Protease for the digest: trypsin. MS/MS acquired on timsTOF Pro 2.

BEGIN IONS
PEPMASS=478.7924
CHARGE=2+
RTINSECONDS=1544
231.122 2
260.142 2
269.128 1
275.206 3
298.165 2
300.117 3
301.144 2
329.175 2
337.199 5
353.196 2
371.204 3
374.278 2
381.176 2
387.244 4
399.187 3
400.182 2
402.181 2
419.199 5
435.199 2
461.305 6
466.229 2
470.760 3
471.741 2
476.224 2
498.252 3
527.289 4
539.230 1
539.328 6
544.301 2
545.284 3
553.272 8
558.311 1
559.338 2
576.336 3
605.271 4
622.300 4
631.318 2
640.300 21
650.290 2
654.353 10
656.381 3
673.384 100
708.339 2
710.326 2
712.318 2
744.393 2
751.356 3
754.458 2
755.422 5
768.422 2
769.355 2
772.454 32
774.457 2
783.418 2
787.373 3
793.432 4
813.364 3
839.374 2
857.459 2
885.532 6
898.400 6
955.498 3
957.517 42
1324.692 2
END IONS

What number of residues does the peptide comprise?
Peptide length = 9 residues.

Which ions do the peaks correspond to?
275.206: y2
300.117: internal PDS
337.199: y6(2+)
374.278: y3
399.187: internal VPDS
461.305: y4
576.336: y5
673.384: y6
754.458: y7-H2O
755.422: y7-NH3
772.454: y7
793.432: b8-NH3
885.532: y8

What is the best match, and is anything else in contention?
ALVPDSVKK
Estimated confidence: 99%
Probably co-isolated: FRDGPPLR (2+, m/z 479.27): b3 419.199, b4 476.224, y5 539.328, y6 654.353